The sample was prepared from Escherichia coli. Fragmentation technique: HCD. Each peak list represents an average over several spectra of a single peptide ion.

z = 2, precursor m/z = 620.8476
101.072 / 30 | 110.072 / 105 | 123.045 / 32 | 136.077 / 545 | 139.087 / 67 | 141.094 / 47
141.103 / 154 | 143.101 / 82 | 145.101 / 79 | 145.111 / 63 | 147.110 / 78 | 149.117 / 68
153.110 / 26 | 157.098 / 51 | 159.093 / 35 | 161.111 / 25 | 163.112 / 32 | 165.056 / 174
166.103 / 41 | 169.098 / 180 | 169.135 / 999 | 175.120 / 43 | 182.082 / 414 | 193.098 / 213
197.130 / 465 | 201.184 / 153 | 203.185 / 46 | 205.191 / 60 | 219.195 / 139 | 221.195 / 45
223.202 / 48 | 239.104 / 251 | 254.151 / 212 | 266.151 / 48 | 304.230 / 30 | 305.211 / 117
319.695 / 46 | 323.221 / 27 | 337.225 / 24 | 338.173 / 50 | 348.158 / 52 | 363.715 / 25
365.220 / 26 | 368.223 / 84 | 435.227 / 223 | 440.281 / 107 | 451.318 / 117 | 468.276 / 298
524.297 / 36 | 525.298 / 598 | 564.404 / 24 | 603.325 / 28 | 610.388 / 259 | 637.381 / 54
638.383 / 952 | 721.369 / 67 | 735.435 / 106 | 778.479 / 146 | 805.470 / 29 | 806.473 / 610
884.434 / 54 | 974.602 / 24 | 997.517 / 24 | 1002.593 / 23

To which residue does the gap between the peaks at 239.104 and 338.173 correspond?
Between the peaks lies a gap of 99.069, matching valine (V), for which the residue mass is 99.068.

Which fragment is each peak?
y1 +Y 182.08, y2 +G 239.10, y3 +V 338.17, y4 +P 435.23, y6 +PA 603.33, b1 +(itraq8)-Y 468.28, b2 +G 525.30, b3 +L 638.38, b4 +P 735.44, b5 +A 806.47, b7 +PV 1002.59, a1 440.28, a3 610.39, a5 778.48, a7 974.60, int. PA-28 141.10, int. VG 157.10, int. PA 169.10, int. PV-28 169.14, int. PV 197.13, int. PVG 254.15, int. PAP 266.15, int. PAPV 365.22, immonium Y 136.08, whole tag 305.21

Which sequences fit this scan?
(itraq8)-YGLPAPVGY (confidence 0.99)

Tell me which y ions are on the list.
y1, y2, y3, y4 and y6.

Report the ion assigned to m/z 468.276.
m/z 468.276 is assigned as b1, that is, the first residue (Y), charge 1+.

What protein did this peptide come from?
Succinate--CoA ligase [ADP-forming] subunit beta (sucC, P0A836), residues 15 to 23.